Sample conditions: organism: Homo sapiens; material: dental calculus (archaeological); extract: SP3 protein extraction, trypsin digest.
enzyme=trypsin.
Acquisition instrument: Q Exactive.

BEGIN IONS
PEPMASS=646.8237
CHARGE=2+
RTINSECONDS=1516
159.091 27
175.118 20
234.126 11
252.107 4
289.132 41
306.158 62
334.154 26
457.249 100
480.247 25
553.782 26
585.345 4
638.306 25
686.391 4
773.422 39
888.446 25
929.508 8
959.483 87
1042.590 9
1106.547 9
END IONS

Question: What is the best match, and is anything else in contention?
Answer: WFADSTKPGQR
Match confidence: very high
Next best: none found

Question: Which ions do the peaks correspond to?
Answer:
immonium W	159.091
y1	175.118
a2	306.158
b2	334.154
y4	457.249
y9++	480.247
y10++	553.782
y5	585.345
precursor-NH3++	638.306
y6	686.391
y7	773.422
y8	888.446
y9	959.483
y10	1106.547

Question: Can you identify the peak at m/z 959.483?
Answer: The identity of the m/z 959.483 peak is y9: the last 9 residues (ADSTKPGQR), charge 1+.